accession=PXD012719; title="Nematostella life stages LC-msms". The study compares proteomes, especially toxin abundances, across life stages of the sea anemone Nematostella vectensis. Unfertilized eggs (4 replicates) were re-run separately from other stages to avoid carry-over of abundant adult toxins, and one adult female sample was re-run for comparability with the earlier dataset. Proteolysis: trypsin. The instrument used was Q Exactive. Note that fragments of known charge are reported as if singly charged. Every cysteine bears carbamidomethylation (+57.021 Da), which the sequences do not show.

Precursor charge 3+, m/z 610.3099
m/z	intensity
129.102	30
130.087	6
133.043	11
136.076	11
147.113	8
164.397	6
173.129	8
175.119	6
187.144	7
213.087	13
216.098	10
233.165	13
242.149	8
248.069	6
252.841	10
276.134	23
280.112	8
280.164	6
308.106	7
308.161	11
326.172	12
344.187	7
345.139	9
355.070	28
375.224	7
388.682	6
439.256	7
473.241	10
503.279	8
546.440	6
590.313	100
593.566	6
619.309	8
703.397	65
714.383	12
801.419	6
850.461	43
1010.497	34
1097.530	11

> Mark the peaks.
129.102 → y1-H2O
130.087 → y1-NH3
133.043 → immonium C(cam)
147.113 → y1
213.087 → b2-H2O
216.098 → int(SQ)
242.149 → int(QL)
248.069 → int(SC)
276.134 → int(FQ)
280.112 → int(CF-CO)
308.106 → int(CF)
326.172 → b3-H2O
345.139 → int(SQE)
375.224 → y3
473.241 → b4-H2O
503.279 → y4
590.313 → y5
619.309 → b5
703.397 → y6
714.383 → b6-H2O
801.419 → b7-H2O
850.461 → y7
1010.497 → y8
1097.530 → y9

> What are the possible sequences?
ETLFQLSCFISQEVK
Certainty: very strong

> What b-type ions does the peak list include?
b5.